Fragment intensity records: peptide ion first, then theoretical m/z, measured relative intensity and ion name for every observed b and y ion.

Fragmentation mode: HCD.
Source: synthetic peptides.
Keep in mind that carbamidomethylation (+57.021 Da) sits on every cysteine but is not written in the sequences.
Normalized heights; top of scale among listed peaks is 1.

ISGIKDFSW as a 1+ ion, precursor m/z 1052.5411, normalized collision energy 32
201.123 (0.14) [b2]
205.097 (0.07) [y1]
258.145 (0.52) [b3]
292.129 (0.07) [y2]
371.229 (0.36) [b4]
499.324 (0.11) [b5]
614.351 (0.87) [b6]
682.320 (1.00) [y5]
761.419 (0.79) [b7]
795.404 (0.08) [y6]
848.451 (0.50) [b8]
852.425 (0.24) [y7]
939.457 (0.19) [y8]

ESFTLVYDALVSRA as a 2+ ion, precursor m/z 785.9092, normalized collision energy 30
217.082 (0.07) [b2]
246.156 (0.04) [y2]
333.188 (0.17) [y3]
364.150 (0.07) [b3]
432.257 (0.10) [y4]
465.198 (0.10) [b4]
545.341 (0.07) [y5]
578.282 (0.08) [b5]
616.378 (0.25) [y6]
677.350 (0.05) [b6]
731.405 (0.29) [y7]
894.468 (1.00) [y8]
993.536 (0.71) [y9]
1106.620 (0.27) [y10]
1207.668 (0.17) [y11]

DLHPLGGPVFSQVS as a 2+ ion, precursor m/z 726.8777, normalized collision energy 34
106.050 (0.07) [y1]
205.118 (0.26) [y2]
229.118 (0.03) [b2]
333.177 (0.04) [y3]
345.682 (0.02) [b7^2]
366.177 (0.40) [b3]
394.208 (0.34) [b8^2]
420.209 (0.03) [y4]
443.743 (0.18) [b9^2]
463.230 (0.04) [b4]
517.277 (0.19) [b10^2]
560.793 (0.14) [b11^2]
567.277 (0.02) [y5]
576.314 (0.11) [b5]
624.822 (0.02) [b12^2]
633.336 (0.10) [b6]
674.356 (0.04) [b13^2]
690.357 (0.38) [b7]
787.410 (0.04) [b8]
886.478 (1.00) [b9]
1033.547 (0.23) [b10]
1120.579 (0.08) [b11]
1248.637 (0.11) [b12]

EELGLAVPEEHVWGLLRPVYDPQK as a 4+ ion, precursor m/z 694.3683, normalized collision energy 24
259.092 (0.18) [b2]
372.177 (0.03) [b3]
372.224 (0.20) [y3]
429.198 (0.03) [b4]
542.282 (0.03) [b5]
613.319 (0.02) [b6]
643.367 (0.01) [y11^2]
688.362 (1.00) [y17^3]
712.388 (0.01) [b7]
721.385 (0.31) [y18^3]
736.406 (0.03) [y12^2]
745.064 (0.37) [y19^3]
782.758 (0.09) [y20^3]
785.941 (0.02) [y13^2]
801.766 (0.21) [y21^3]
839.460 (0.09) [y22^3]
846.436 (0.10) [y7]
854.470 (0.02) [y14^2]
918.991 (0.01) [y15^2]
1032.039 (0.30) [y17^2]
1081.573 (0.01) [y18^2]

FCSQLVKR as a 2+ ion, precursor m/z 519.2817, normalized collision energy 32
175.119 (0.20) [y1]
303.214 (0.12) [y2]
308.106 (0.26) [b2]
365.732 (0.08) [y6^2]
395.138 (0.03) [b3]
402.282 (0.14) [y3]
445.747 (0.47) [y7^2]
515.366 (0.19) [y4]
523.197 (0.02) [b4]
643.425 (0.16) [y5]
730.457 (1.00) [y6]
890.488 (0.19) [y7]

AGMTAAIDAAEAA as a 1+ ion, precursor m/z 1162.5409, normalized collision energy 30
361.154 (0.14) [b4]
432.191 (0.56) [b5]
503.228 (1.00) [b6]
616.312 (0.31) [b7]
731.339 (0.21) [b8]
802.376 (0.26) [b9]
873.413 (0.18) [b10]

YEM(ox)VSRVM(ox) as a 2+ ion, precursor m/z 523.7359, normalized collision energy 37
166.053 (0.28) [y1]
265.122 (1.00) [y2]
293.113 (0.37) [b2]
304.165 (0.02) [y5^2]
377.683 (0.03) [y6^2]
421.223 (0.12) [y3]
440.149 (0.14) [b3]
508.255 (0.80) [y4]
607.323 (0.76) [y5]
754.359 (0.40) [y6]
782.350 (0.04) [b6]
883.401 (0.11) [y7]

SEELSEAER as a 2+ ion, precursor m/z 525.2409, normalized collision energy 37
175.119 (0.37) [y1]
217.082 (0.96) [b2]
304.162 (0.07) [y2]
346.124 (0.27) [b3]
375.199 (0.34) [y3]
504.241 (0.18) [y4]
591.273 (1.00) [y5]
704.357 (0.65) [y6]
833.400 (0.76) [y7]
962.443 (0.03) [y8]

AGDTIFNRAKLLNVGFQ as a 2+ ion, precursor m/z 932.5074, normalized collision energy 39
129.066 (0.18) [b2]
147.076 (1.00) [y1]
244.093 (0.38) [b3]
294.145 (0.38) [y2]
345.140 (0.60) [b4]
351.166 (0.09) [y3]
450.235 (0.05) [y4]
458.225 (0.11) [b5]
537.788 (0.02) [b10^2]
564.278 (0.02) [y5]
594.330 (0.17) [b11^2]
605.293 (0.02) [b6]
650.872 (0.05) [b12^2]
707.894 (0.04) [b13^2]
875.437 (0.24) [b8]
946.474 (0.18) [b9]
1074.569 (0.26) [b10]
1145.679 (0.04) [y10]
1187.653 (0.12) [b11]
1259.722 (0.05) [y11]
1300.737 (0.06) [b12]
1406.790 (0.10) [y12]
1414.780 (0.14) [b13]
1519.874 (0.01) [y13]
1570.870 (0.05) [b15]
1717.938 (0.01) [b16]

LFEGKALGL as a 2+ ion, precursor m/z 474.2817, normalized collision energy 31
132.102 (0.16) [y1]
189.123 (0.17) [y2]
261.160 (0.41) [b2]
302.207 (0.03) [y3]
373.245 (0.04) [y4]
390.202 (0.03) [b3]
408.734 (0.02) [b8^2]
417.740 (0.07) [y8^2]
501.340 (0.11) [y5]
558.361 (0.60) [y6]
575.319 (0.04) [b5]
646.356 (0.29) [b6]
687.404 (1.00) [y7]
759.440 (0.03) [b7]
816.461 (0.05) [b8]
834.472 (0.44) [y8]

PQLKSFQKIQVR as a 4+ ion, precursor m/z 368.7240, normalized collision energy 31
175.119 (0.66) [y1]
226.119 (0.70) [b2]
234.152 (0.02) [b4^2]
258.169 (0.03) [y4^2]
274.187 (0.36) [y2]
277.668 (0.03) [b5^2]
306.855 (0.02) [y7^3]
322.216 (0.12) [y5^2]
339.203 (0.23) [b3]
357.550 (0.01) [b9^3]
378.565 (0.04) [y9^3]
386.245 (0.09) [y6^2]
402.246 (1.00) [y3]
415.232 (0.03) [b7^2]
458.945 (0.03) [y11^3]
459.780 (0.18) [y7^2]
467.298 (0.04) [b4]
479.279 (0.05) [b8^2]
503.296 (0.36) [y8^2]
515.330 (0.87) [y4]
554.330 (0.02) [b5]
567.343 (0.19) [y9^2]
623.885 (0.04) [y10^2]
643.425 (0.48) [y5]
771.484 (0.15) [y6]
829.457 (0.02) [b7]
918.552 (0.02) [y7]
1005.584 (0.04) [y8]

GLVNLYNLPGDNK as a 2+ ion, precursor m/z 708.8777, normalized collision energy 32
147.113 (0.02) [y1]
171.113 (0.18) [b2]
261.156 (0.13) [y2]
270.181 (0.08) [b3]
376.183 (0.03) [y3]
384.224 (0.06) [b4]
433.204 (0.05) [y4]
497.308 (0.06) [b5]
530.257 (1.00) [y5]
643.341 (0.17) [y6]
757.384 (0.21) [y7]
887.499 (0.02) [b8]
920.447 (0.37) [y8]
1033.531 (0.12) [y9]
1147.574 (0.17) [y10]
1246.643 (0.03) [y11]